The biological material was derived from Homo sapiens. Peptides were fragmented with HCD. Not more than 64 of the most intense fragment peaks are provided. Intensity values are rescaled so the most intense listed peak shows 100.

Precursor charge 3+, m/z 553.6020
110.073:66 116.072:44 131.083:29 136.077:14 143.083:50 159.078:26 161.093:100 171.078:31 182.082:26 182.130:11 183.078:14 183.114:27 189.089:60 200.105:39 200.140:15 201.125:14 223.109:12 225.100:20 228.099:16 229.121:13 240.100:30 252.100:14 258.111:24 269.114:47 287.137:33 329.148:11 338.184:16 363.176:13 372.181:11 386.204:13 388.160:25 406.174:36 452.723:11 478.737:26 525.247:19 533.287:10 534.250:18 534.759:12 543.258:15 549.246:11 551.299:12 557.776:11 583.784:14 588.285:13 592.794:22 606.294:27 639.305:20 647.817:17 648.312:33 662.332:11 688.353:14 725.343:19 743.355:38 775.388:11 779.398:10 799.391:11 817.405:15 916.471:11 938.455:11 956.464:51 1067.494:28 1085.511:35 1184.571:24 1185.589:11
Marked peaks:
imm(H)	110.073
int SA-CO	131.083
imm(Y)	136.077
int SA	159.078
a2	161.093
b2-H2O	171.078
y1	182.082
int SL-H2O	183.114
b2	189.089
int AQ	200.105
int SL	201.125
int HS	225.100
int VE	229.121
b3-H2O	258.111
y2	269.114
int SAQ	287.137
b4-H2O	329.148
int HSL	338.184
y6-H2O(2+)	363.176
y6(2+)	372.181
int SAQV	386.204
y3-H2O	388.160
y3	406.174
y9(2+)	478.737
y10-H2O(2+)	534.250
y10(2+)	543.258
y11-H2O(2+)	583.784
y5-H2O	588.285
y11(2+)	592.794
y5	606.294
y12-H2O(2+)	647.817
y12-NH3(2+)	648.312
y6-H2O	725.343
y6	743.355
y9-H2O	938.455
y9	956.464
y10-H2O	1067.494
y10	1085.511
y11	1184.571
Likeliest peptide: TSSAQVEGGVHSLHSY [99%]
Modified residues: none | Calculated mass: 1657.7696 Da | Precursor mass error: +8.8 ppm | Matched intensity: 73% | Protein match: Inosine-5'-monophosphate dehydrogenase 2 (IMPDH2, P12268) | Residues: 494-509 | Species: Homo sapiens | Neutral mass: 1657.784 Da | Order not shown by the fragments: T1-S2, S3-Q5, G8-V10, S12-L13